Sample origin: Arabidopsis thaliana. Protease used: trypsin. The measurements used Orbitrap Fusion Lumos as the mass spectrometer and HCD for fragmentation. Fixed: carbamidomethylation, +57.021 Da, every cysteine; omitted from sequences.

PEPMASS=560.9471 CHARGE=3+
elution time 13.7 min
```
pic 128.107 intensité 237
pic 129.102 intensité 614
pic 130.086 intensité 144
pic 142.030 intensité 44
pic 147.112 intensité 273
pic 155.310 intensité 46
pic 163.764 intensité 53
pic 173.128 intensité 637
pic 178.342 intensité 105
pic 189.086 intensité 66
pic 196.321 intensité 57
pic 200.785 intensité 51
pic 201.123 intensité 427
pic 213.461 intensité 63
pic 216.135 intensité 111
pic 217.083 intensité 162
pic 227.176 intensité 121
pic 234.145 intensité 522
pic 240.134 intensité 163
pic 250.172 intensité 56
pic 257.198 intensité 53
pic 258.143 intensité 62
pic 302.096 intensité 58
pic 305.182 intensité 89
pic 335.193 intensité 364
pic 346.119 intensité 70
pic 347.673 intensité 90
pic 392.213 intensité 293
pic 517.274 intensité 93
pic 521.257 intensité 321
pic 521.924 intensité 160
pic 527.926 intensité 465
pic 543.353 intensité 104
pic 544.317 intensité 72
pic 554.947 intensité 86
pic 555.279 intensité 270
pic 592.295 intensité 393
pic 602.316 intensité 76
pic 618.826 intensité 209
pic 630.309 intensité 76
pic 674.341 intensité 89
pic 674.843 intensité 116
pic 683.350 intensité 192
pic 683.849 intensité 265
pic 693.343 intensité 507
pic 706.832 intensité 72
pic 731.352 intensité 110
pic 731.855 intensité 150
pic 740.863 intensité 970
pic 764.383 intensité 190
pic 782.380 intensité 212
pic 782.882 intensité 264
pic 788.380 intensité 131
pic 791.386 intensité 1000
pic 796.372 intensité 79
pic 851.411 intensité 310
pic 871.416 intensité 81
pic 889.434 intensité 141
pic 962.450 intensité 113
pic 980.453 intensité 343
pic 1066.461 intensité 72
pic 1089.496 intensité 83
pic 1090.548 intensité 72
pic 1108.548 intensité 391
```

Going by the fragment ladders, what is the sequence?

The neutral mass of the precursor (m/z 560.9471, 3+) is 1679.819 Da.

Stepping through the y ions from the C-terminus, beginning from water plus a proton (19.018):
y1 147.112: +128.094 = K
y2 234.145: +87.033 = S
y3 305.182: +71.037 = A
y4 392.213: +87.031 = S
y5 521.257: +129.044 = E
y6 592.295: +71.038 = A
y7 693.343: +101.048 = T
y8 764.383: +71.040 = A
y9 851.411: +87.028 = S
y10 980.453: +129.042 = E
y11 1108.548: +128.095 = K
Gap from the last y ion to MH+: 572.28 = unidentified residues

Combined: <gap 572.28>KESATAESASK. These steps give only the mass of each gap.

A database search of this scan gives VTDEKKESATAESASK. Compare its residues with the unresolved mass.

VTDEK weighs 572.281, for the gap of 572.28.
Calculated mass 1679.821 Da; observed 1679.819 Da.

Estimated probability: 99%
Fragment ions: 147.112 [y1 +K]; 234.145 [y2 +S]; 305.182 [y3 +A]; 392.213 [y4 +S]; 521.257 [y5 +E]; 592.295 [y6 +A]; 693.343 [y7 +T]; 764.383 [y8 +A]; 851.411 [y9 +S]; 980.453 [y10 +E]; 1108.548 [y11 +K]; 618.826 [y12++ +K]; 683.350 [y13++ +E]; 740.863 [y14++ +D]; 791.386 [y15++ +T]; 527.926 [y15+++]; 201.123 [b2 +VT]; 129.102 [y1-H2O]; 130.086 [y1-NH3]; 216.135 [y2-H2O]; 962.450 [y10-H2O]; 1090.548 [y11-H2O]; 674.341 [y13-H2O++]; 731.855 [y14-H2O++]; 782.380 [y15-H2O++]; 173.128 [a2]; 554.947 [precursor-H2O+++]; 555.279 [precursor-NH3+++]; 189.086 [internal-TD-CO]; 217.083 [internal-TD]; 240.134 [internal-EK-H2O]; 257.198 [internal-KK]; 258.143 [internal-EK]; 674.843 [y13-H2O++ M+1]; 683.849 [y13++ M+1]; 782.882 [y15-H2O++ M+1]